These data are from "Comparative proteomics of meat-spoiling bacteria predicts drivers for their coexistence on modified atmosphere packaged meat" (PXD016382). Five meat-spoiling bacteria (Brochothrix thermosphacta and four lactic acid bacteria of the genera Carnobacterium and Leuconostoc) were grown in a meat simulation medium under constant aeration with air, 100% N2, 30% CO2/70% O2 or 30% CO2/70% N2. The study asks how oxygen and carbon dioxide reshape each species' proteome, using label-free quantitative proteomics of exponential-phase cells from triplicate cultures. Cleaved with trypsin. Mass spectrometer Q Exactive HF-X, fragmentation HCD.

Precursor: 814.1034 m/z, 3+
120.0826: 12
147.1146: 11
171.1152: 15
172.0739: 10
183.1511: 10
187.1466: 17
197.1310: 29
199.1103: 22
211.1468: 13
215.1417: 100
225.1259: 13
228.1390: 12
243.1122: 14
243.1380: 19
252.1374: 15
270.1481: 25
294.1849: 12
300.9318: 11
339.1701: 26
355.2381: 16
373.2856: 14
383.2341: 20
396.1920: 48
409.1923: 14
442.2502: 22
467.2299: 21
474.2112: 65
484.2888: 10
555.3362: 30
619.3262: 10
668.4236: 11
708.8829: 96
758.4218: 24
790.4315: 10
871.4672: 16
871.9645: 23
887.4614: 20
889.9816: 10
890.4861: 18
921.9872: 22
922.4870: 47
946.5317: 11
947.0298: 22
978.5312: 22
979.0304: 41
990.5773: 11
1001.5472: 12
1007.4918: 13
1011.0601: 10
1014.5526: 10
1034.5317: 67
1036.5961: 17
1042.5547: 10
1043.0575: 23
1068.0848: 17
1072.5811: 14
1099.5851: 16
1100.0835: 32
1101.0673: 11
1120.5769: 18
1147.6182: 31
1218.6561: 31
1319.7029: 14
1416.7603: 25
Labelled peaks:
215.1417 → a(2)
225.1259 → b(2)-18
243.1122 → int. NGA
243.1380 → b(2)
339.1701 → b(3)-18
396.1920 → b(4)-18
467.2299 → b(5)-18
619.3262 → y(11)^2
871.4672 → y(15)^2
871.9645 → y(15)^2+i
921.9872 → y(16)^2
922.4870 → y(16)^2+i
946.5317 → y(17)-64^2
947.0298 → y(17)-64^2+i
978.5312 → y(17)^2
979.0304 → y(17)^2+i
1036.5961 → y(10)-64
1042.5547 → y(19)^2
1043.0575 → y(19)^2+i
1099.5851 → y(20)^2
1100.0835 → y(20)^2+i
1147.6182 → y(21)-17^2
Suggested sequence: EINGALTYLLDHPEAPLSALM(ox)R 0.90
Modifications: oxidation on M21 | Molecular formula: C108H174N28O34S | Mass error: +17.0 ppm | Bond coverage: 6 of 21 | Precursor neutral mass: 2439.288 Da | Stretches of unproven order: E1-I2, G4-A5, Y8-D11, H12-R22